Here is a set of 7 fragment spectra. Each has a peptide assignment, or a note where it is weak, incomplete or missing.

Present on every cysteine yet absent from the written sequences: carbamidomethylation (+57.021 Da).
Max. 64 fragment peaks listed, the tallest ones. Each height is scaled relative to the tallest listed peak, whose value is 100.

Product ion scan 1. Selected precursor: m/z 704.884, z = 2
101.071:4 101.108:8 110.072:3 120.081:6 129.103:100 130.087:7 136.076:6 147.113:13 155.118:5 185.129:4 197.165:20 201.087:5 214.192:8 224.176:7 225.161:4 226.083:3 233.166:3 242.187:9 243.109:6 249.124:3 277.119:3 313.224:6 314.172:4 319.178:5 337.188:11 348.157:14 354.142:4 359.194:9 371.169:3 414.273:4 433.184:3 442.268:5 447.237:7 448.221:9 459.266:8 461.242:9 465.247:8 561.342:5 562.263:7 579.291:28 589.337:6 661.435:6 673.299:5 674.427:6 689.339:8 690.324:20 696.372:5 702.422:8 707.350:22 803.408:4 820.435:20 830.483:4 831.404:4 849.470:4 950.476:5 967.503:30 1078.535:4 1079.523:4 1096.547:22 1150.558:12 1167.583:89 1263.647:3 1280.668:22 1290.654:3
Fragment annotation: -
Suggested sequence: no confident match
Precursor neutral mass: 1407.753 Da

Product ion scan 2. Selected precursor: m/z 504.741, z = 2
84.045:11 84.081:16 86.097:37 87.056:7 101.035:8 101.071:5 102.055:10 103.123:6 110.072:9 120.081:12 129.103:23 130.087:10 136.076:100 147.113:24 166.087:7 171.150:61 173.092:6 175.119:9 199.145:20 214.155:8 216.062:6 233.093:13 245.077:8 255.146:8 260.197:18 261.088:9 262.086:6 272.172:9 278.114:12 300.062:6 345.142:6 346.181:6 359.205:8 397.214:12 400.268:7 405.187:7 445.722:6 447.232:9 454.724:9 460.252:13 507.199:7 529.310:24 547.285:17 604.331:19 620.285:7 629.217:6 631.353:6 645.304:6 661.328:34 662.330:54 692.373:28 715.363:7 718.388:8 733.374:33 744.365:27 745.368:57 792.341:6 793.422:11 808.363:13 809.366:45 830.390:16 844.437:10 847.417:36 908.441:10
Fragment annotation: -
Suggested sequence: none found
Precursor neutral mass: 1007.467 Da

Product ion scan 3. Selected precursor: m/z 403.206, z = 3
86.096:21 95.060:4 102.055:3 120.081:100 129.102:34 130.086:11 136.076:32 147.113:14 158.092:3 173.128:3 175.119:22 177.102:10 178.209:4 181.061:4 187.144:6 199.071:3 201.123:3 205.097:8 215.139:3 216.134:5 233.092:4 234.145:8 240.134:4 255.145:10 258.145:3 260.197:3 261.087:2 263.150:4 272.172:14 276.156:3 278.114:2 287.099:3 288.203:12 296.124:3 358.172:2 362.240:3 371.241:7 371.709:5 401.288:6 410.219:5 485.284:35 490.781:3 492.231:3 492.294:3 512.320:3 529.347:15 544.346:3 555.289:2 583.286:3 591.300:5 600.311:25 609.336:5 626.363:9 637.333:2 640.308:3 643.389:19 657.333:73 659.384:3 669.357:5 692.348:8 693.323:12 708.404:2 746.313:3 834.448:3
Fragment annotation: -
Suggested sequence: unknown
Precursor neutral mass: 1206.596 Da

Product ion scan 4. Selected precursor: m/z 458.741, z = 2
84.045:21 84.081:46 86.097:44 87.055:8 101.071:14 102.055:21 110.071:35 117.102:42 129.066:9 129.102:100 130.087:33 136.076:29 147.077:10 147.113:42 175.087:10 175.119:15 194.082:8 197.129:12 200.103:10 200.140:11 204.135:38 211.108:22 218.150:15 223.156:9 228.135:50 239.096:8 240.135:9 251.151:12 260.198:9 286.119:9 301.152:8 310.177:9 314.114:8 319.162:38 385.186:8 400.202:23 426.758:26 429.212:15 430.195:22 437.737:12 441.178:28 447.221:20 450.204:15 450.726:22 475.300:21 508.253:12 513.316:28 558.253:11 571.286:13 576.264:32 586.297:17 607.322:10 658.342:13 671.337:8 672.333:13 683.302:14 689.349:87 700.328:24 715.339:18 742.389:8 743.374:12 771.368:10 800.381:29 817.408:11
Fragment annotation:
mz,ion
147.113,y1 +K
204.135,y2 +G
319.162,y3 +N(deam)
447.221,y4 +Q
576.264,y5 +E
689.349,y6 +I
817.408,y7 +Q
228.135,b2 +VQ
129.102,y1-H2O
130.087,y1-NH3
301.152,y3-H2O
429.212,y4-H2O
430.195,y4-NH3
558.253,y5-H2O
671.337,y6-H2O
800.381,y7-NH3
400.202,y7-H2O(2+)
211.108,b2-NH3
200.140,a2
84.045,immonium E-H2O
84.081,immonium K-NH3
86.097,immonium L/I
101.071,immonium Q
102.055,immonium E
Suggested sequence: VQIEQN(deam)GK (high, 99%)
Modifications: deamidation on N6
Precursor neutral mass: 915.467 Da

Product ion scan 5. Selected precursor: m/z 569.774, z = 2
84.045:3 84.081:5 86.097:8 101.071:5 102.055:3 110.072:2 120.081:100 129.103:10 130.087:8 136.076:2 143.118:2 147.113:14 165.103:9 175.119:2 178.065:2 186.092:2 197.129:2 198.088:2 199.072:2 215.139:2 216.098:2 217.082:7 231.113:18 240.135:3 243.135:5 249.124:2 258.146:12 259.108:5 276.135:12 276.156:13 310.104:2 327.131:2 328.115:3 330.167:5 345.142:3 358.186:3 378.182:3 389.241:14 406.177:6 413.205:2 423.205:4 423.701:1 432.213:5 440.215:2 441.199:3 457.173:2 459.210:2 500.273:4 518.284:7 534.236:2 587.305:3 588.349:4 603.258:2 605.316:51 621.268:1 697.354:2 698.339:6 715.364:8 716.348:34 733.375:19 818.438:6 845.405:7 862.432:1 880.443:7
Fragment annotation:
mz,ion
147.113,y1 +K
276.156,y2 +E
389.241,y3 +L
518.284,y4 +E
605.316,y5 +S
733.375,y6 +Q
880.443,y7 +F
259.108,b2 +(pyro)-EF
406.177,b3 +F
534.236,b4 +Q
621.268,b5 +S
129.103,y1-H2O
130.087,y1-NH3
258.146,y2-H2O
500.273,y4-H2O
587.305,y5-H2O
715.364,y6-H2O
716.348,y6-NH3
358.186,y6-H2O(2+)
862.432,y7-H2O
432.213,y7-NH3(2+)
603.258,b5-H2O
84.045,a1
231.113,a2
378.182,a3
198.088,int(QS-H2O)
199.072,int(SE-H2O)
215.139,int(EL-CO)
216.098,int(QS)
217.082,int(SE)
243.135,int(EL)
276.135,int(FQ)
327.131,int(QSE-H2O)
330.167,int(SEL)
345.142,int(QSE)
423.205,int(FFQ)
459.210,int(SELE)
84.081,immonium K-NH3
86.097,immonium L/I
101.071,immonium Q
102.055,immonium E
120.081,immonium F
Suggested sequence: (pyro)-EFFQSELEK (high, 99%)
Modifications: cyclisation to pyroglutamate on the N-terminus
Precursor neutral mass: 1137.533 Da

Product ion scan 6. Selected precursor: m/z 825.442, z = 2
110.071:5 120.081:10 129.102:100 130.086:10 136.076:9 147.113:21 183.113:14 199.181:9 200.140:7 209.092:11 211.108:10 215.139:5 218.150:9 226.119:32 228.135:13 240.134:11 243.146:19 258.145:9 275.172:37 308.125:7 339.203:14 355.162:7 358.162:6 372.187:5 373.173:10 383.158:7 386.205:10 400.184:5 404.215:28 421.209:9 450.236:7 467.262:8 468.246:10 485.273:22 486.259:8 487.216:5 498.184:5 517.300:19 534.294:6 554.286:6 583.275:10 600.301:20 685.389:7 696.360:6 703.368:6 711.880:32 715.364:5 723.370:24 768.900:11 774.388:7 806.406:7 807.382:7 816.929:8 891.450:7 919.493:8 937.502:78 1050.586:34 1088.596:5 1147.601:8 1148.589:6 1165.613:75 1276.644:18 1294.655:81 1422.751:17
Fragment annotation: -
Suggested sequence: not identified
Precursor neutral mass: 1648.869 Da

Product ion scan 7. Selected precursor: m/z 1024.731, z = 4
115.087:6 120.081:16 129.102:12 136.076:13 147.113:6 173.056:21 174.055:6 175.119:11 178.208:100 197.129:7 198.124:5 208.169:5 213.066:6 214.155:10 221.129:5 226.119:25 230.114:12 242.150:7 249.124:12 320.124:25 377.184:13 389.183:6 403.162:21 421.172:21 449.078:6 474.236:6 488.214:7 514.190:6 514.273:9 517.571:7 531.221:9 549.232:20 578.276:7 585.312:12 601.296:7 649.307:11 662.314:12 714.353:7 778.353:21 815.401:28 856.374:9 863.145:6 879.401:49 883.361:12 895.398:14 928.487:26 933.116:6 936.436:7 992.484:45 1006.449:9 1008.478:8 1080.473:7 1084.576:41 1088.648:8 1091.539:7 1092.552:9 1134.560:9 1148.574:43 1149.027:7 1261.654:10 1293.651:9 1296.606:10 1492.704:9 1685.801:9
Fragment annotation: -
Suggested sequence: unassigned
Precursor neutral mass: 4094.895 Da

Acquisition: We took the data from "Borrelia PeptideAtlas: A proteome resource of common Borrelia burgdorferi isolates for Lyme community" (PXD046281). Taxon: Borreliella burgdorferi. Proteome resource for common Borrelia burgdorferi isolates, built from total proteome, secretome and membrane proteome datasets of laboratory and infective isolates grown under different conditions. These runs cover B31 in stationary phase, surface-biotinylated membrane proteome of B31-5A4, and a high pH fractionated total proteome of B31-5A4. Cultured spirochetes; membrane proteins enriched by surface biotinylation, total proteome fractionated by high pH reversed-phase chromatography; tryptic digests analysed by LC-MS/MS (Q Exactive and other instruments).